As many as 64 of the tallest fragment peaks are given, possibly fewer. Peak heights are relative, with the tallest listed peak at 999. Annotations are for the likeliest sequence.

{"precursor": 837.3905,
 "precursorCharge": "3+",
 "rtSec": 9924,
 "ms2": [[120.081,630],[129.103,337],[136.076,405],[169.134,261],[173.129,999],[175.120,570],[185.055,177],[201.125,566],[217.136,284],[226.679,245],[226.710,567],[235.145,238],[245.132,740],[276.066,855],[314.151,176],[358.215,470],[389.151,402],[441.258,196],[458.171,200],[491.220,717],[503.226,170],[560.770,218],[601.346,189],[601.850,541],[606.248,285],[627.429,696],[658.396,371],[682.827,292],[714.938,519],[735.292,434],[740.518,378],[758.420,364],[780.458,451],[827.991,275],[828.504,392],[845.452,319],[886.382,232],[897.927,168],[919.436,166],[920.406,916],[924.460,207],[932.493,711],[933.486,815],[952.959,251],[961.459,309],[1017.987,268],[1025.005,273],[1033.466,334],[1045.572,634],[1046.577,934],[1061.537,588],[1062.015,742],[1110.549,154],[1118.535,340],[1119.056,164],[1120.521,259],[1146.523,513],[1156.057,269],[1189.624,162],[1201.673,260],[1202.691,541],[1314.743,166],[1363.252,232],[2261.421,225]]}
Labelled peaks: no assignments
Peptide: no peptide assigned
Observed mass: 2509.150 Da

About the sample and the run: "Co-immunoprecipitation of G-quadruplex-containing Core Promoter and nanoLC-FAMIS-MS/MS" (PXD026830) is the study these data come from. Sample species: Homo sapiens. Conditions of this sample: strain: HEK293T; material: nuclear extract; extract: pull-down with biotinylated G4-containing core promoter DNA; treatment: vehicle (DMSO). Proteolytic enzyme: trypsin. Peptides were fragmented with HCD and the spectra were recorded on Orbitrap Exploris 480.